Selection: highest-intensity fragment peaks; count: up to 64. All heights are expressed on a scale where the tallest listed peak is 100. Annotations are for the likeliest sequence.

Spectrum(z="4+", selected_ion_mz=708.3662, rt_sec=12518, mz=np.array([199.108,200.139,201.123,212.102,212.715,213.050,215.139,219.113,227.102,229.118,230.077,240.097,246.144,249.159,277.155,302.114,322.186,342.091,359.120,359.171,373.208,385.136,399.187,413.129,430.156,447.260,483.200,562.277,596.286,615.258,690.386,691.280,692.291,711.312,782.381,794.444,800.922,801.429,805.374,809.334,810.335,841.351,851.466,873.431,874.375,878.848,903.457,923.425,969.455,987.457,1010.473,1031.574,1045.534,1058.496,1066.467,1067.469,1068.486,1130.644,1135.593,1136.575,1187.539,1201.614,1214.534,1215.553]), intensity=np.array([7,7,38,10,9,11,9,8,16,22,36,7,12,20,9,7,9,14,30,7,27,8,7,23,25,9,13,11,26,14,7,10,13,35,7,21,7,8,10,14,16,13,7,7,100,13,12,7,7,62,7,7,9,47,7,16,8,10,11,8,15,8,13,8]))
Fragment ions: {"y4": 447.260, "y5 +N[Deamidated]": 562.277, "y6 +K": 690.386, "y9 +EVI": 1031.574, "y10 +V": 1130.644, "y14^2+": 794.444, "b2 +VE": 229.118, "b5 +EQE": 615.258, "b7 +PE": 841.351, "a2": 201.123}
Likeliest peptide: VEEQEPELTSTPNFVVEVIKN[Deamidated]DGKK
Assignment confidence: fairly confident
Other candidates: none in contention
Elemental formula: C124H200N30O45
Monoisotopic mass: 2829.4284 Da
Bond coverage: 9 of 24
Protein's organism: Callithrix jacchus
Precursor neutral mass: 2829.436 Da
Stretches of unproven order: V1-E2, E3-E5, P6-E7, L8-T11, P12-V15, E17-I19, D22-K25

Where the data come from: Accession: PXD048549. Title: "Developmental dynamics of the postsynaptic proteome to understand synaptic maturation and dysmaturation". Species listed for the study: Callithrix jacchus and Mus musculus. Sample conditions: health: normal; time: adult; extract: postsynaptic density fraction. Digestion: trypsin. Fragmentation was carried out by HCD, with Q Exactive HF-X as the instrument.